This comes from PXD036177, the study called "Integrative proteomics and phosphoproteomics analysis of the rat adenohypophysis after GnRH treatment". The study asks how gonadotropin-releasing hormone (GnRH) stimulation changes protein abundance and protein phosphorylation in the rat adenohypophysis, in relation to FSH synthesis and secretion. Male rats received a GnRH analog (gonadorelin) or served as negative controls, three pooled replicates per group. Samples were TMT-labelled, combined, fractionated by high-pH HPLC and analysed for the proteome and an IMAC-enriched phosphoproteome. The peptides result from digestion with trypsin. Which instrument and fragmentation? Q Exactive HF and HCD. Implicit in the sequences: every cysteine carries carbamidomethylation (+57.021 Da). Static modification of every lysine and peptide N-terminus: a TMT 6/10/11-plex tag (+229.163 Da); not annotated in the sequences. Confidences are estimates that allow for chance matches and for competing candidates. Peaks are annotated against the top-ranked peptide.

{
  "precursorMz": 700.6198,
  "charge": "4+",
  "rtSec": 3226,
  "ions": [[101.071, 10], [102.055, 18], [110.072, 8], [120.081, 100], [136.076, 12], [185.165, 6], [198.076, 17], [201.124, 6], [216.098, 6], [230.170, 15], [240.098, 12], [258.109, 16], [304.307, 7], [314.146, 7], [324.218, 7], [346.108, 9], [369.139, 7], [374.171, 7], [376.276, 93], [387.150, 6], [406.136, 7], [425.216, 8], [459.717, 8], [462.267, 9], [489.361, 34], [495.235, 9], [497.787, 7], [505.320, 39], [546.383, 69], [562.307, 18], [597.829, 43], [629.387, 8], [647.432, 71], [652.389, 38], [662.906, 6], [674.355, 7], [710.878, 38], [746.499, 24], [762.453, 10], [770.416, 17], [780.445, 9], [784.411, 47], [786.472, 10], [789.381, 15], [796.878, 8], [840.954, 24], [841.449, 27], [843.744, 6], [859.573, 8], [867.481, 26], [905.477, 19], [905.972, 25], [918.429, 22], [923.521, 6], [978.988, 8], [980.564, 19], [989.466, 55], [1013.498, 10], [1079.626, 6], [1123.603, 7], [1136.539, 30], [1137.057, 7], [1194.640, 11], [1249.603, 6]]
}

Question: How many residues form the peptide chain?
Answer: The peptide is 22 residues long.

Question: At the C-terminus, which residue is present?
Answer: Lysine [K].

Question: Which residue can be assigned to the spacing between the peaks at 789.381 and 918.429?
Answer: They sit 129.048 apart, and that matches glutamate (E) (residue mass 129.043).

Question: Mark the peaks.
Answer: 376.276 y1 | 505.320 y2 | 652.389 y3 | 780.445 y4 | 867.481 y5 | 980.564 y6 | 1079.626 y7 | 674.355 b4 | 789.381 b5 | 918.429 b6 | 989.466 b7 | 1136.539 b8 | 314.146 int(ANAG) | 101.071 Imm-Q | 102.055 Imm-E | 120.081 Imm-F | 230.170 intact tag

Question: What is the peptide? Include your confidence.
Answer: LTDDDEAFLSANAGAVLSQFEK
Posterior probability: 0.99
Close rivals: none in contention
Further peaks fit a co-eluting peptide: QFAPIHAEAPEFIEM[+15.9949]SVEQEILVTGIK, 5+, precursor 700.98. Ions: 489.361 y2 | 546.383 y3 | 647.432 y4 | 746.499 y5 | 786.472 b5